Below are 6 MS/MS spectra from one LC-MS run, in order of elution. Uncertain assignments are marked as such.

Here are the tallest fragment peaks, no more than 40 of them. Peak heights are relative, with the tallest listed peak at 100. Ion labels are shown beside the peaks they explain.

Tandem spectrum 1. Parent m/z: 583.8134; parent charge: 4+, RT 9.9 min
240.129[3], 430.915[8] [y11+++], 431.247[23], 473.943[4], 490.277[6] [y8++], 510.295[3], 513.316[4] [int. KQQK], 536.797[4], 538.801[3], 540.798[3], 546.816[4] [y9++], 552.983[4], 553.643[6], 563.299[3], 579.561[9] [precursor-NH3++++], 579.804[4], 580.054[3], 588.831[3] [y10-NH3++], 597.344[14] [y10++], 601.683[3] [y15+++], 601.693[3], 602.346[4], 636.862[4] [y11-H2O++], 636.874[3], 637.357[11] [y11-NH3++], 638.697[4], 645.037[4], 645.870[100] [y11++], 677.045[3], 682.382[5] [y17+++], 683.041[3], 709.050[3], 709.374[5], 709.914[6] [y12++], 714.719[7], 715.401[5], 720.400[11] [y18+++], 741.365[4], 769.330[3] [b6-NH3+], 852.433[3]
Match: [Acetyl]-MNNQKQQKPTLSGQRFKTR
ID confidence: 90%
Elemental formula: C98H166N34O30S
Bonds covered: 8 of 18
Protein match: eIF5-mimic protein 2 (Bzw1, Q9CQC6)
Observed mass: 2331.224 Da
Order taken from the database: N3-Q4, K5-Q7, S12-R19

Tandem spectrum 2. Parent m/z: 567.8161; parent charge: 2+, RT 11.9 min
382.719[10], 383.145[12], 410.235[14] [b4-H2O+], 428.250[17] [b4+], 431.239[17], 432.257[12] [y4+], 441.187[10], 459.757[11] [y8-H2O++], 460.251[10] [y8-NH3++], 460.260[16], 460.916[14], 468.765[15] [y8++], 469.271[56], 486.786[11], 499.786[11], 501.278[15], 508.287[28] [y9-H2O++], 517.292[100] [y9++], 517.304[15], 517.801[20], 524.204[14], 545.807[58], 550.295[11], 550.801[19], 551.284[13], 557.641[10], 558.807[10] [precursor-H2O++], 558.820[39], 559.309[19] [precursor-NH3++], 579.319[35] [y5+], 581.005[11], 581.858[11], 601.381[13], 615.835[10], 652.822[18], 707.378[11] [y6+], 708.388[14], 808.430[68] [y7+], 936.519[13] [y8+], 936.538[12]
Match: TPKTQFSGLR
ID confidence: 99%
Elemental formula: C50H83N15O15
Bonds covered: 6 of 9
Protein match: Lysosomal alpha-mannosidase (Man2b1, O09159)
Observed mass: 1133.618 Da
Order taken from the database: S7-R10

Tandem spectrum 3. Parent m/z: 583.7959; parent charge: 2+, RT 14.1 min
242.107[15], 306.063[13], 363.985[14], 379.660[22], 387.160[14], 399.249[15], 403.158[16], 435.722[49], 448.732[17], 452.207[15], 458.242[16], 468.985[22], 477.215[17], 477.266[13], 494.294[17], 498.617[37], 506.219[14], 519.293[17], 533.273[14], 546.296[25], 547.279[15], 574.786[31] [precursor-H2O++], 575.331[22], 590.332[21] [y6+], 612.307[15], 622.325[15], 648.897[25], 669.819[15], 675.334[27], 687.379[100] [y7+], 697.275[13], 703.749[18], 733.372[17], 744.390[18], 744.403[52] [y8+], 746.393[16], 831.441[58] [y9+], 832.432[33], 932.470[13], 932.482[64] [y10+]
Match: SFTSGPGARISS
ID confidence: 90%
Elemental formula: C49H79N15O18
Bonds covered: 5 of 11
Protein match: Keratin, type II cytoskeletal 8 (Krt8, P11679)
Observed mass: 1165.577 Da
Order taken from the database: S1-F2, G7-S12

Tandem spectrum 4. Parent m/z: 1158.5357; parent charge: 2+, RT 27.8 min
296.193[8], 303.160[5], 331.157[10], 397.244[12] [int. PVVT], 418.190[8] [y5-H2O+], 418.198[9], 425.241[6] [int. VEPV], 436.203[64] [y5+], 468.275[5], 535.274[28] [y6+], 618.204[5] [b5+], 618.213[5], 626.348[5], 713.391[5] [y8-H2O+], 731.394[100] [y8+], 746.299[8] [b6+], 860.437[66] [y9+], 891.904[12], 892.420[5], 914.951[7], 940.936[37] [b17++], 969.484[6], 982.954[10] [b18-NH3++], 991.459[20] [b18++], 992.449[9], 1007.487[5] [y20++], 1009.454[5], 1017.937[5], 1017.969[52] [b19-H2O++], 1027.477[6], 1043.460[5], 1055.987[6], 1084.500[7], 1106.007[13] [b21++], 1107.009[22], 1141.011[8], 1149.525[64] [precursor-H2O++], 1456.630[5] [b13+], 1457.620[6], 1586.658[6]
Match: [Acetyl]-MEGEEKPAQEADVEPVVTAGTS
ID confidence: 90%
Elemental formula: C96H154N24O40S
Bonds covered: 9 of 21
Observed mass: 2315.057 Da
Order taken from the database: M1-E2, G3-E5, P7-V13, P15-V16, A19-T21

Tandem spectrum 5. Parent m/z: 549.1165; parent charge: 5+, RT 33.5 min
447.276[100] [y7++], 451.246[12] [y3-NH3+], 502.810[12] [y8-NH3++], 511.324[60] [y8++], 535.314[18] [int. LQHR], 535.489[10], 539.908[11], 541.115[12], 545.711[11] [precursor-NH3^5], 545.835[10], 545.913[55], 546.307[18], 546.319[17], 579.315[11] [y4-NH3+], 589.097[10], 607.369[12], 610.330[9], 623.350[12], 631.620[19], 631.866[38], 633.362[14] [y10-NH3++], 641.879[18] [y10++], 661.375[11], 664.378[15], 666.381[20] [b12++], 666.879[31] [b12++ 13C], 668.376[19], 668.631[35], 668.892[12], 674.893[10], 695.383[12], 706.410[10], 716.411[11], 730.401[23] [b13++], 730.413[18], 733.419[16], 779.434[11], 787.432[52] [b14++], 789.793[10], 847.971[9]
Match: AFGRLSTSIRELQNFKALLQHRR
ID confidence: 60%
Observed mass: 2740.546 Da

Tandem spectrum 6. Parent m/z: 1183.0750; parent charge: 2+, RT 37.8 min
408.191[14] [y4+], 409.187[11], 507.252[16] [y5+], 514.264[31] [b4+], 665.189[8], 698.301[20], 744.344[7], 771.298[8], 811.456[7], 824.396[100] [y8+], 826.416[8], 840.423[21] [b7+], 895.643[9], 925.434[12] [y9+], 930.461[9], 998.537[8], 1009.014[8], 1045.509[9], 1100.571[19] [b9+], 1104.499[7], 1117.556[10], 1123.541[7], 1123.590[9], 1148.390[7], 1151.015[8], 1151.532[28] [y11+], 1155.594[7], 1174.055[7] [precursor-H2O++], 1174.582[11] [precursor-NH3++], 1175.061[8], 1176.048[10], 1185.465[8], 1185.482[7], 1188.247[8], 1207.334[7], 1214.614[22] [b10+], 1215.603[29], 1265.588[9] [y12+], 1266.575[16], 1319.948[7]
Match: [Acetyl]-SKQQPTQFINPETPGYVGFAN
ID confidence: 90%
Elemental formula: C107H157N27O34
Bonds covered: 8 of 20
Protein match: Septin-2 (Septin2, P42208)
Observed mass: 2364.135 Da
Order taken from the database: S1-Q4, P5-Q7, F8-I9, P11-E12, P14-Y16, G18-N21

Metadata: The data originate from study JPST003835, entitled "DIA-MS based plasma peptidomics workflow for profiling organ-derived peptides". Sampled organism(s): Mus musculus. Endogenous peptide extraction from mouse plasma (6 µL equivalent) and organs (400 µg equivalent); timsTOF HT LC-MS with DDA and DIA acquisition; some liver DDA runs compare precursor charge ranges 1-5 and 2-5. The sample: material: pancreas; extract: endogenous peptide extract. No digest: the peptides were measured without adding a protease. The mass spectrometer was timsTOF HT.